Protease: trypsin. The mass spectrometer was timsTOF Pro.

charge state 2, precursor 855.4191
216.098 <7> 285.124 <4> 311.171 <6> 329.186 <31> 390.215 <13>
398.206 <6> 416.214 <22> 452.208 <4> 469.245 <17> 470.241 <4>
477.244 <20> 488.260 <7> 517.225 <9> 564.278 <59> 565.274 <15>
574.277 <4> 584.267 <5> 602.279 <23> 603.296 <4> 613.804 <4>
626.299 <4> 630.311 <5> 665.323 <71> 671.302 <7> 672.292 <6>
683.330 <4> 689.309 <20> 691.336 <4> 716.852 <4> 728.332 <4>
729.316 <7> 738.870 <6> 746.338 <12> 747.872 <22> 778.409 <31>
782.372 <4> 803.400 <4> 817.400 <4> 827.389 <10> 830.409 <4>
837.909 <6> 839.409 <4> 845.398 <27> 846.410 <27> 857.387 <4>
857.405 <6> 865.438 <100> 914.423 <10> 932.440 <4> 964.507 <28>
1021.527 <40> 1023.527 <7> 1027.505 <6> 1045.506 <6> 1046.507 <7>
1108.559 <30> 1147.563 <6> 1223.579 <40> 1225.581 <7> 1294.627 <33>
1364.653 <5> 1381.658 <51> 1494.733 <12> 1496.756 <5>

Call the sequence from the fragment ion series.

Precursor m/z = 855.4191, charge = 2+, neutral mass = 1708.824 Da.

y series, reading in from the C-terminus, initial value water plus a proton (19.018):
y? 390.215: +371.197 = an unassigned stretch
y? 477.244: +87.029 = S
y? 564.278: +87.034 = S
y? 665.323: +101.045 = T
y? 778.409: +113.086 = L/I
y? 865.438: +87.029 = S
y? 964.507: +99.069 = V
y? 1021.527: +57.020 = G
y? 1108.559: +87.032 = S
y? 1223.579: +115.020 = D
y? 1294.627: +71.048 = A
y? 1381.658: +87.031 = S
y? 1494.733: +113.075 = L/I
Gap from the last y ion to MH+: 215.10 = a gap that could be N + T, or Q + S

b series read N-terminus first; origin at a proton (1.007):
b2 216.098: +215.091 = a gap that could be N + T, or Q + S
b3 329.186: +113.088 = L/I
b4 416.214: +87.028 = S
b? 602.279: +186.065 = a gap that could be W, or A + D, or E + G
b? 689.309: +87.030 = S
b? 746.338: +57.029 = G
b? 845.398: +99.060 = V
b? 932.440: +87.042 = S
b? 1045.506: +113.066 = L/I

That gives <215.091>LSADSGVSLTSS<371.197>; these steps do not settle the rest. Any L could be I.

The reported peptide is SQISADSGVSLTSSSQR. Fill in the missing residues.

215.091 Da is SQ, whose residues add up to 215.091.
371.197 Da is SQR, whose residues add up to 371.192.
The whole peptide comes to 1708.823 Da, against 1708.824 measured.

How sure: 0.99
Ion assignments: y3 = 390.22 | y4 = 477.24 | y5 = 564.28 | y6 = 665.32 | y7 = 778.41 | y8 = 865.44 | y9 = 964.51 | y10 = 1021.53 | y11 = 1108.56 | y12 = 1223.58 | y13 = 1294.63 | y14 = 1381.66 | y14++ = 691.34 | y15 = 1494.73 | y15++ = 747.87 | b2 = 216.10 | b3 = 329.19 | b4 = 416.21 | b6 = 602.28 | b7 = 689.31 | b8 = 746.34 | b9 = 845.40 | b10 = 932.44 | b11 = 1045.51 | y12-H2O++ = 603.30 | y14-NH3 = 1364.65 | y15-H2O++ = 738.87 | y16-NH3++ = 803.40 | b3-H2O = 311.17 | b4-H2O = 398.21 | b5-H2O = 469.25 | b6-H2O = 584.27 | b7-H2O = 671.30 | b7-NH3 = 672.29 | b8-H2O = 728.33 | b8-NH3 = 729.32 | b9-H2O = 827.39 | b10-H2O = 914.42 | b11-H2O = 1027.51 | parent-H2O++ = 846.41 | b11 M+1 = 1046.51